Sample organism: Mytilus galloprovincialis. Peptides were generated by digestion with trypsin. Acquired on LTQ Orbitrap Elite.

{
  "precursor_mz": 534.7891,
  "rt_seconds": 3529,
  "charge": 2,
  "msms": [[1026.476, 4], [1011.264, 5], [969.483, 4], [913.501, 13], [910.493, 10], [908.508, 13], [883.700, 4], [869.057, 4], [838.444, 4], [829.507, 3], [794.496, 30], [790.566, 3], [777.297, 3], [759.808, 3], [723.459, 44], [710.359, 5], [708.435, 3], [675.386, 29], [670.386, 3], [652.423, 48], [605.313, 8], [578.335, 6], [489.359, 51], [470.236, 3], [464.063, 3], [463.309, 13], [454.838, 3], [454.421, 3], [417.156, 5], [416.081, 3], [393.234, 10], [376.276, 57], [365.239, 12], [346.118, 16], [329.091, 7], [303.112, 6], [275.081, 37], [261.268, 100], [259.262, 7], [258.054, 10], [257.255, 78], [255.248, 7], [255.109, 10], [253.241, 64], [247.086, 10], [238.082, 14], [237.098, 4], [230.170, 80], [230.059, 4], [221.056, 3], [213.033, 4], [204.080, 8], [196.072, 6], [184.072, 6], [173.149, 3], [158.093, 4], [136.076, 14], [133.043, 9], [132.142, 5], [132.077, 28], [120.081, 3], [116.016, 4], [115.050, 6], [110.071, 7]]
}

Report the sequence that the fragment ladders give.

The precursor's neutral mass is 1067.564 Da, given m/z 534.7891 and charge 2+.

y-ion series, C-terminus onward, starting at 19.018 (water plus a proton):
y1 376.276: +357.258 = K(+229.16)
y2 489.359: +113.083 = L/I
y3 652.423: +163.064 = Y
y4 723.459: +71.036 = A
y5 794.496: +71.037 = A
From the final y ion to the full peptide (MH+): 274.07 = tentatively C(+57.02) + N, order unknown

From a start of one proton (1.007), the b ions read from the N-terminal end:
b2 275.081: +274.074 = tentatively C(+57.02) + N, order unknown
b3 346.118: +71.037 = A
b4 417.156: +71.038 = A
Spacing between the final b ion and MH+ minus water: 633.40 = a gap, left open

So far the sequence reads <274.074>AAYLK(tmt), with masses in place of the unread parts. Any L could be I.

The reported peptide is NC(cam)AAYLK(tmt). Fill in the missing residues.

NC(cam) weighs 274.074, for the gap of 274.074.
Whole peptide: calculated 1067.564 Da, measured 1067.564.

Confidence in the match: 98%
Peak identities:
- imm C(cam), 133.043
- imm Y, 136.076
- whole tag, 230.170
- a2, 247.086
- b2-NH3, 258.054
- b2, 275.081
- C(cam)AA internal, 303.112
- b3-NH3, 329.091
- b3, 346.118
- y1, 376.276
- b4, 417.156
- y2, 489.359
- y3, 652.423
- y4, 723.459
- y5, 794.496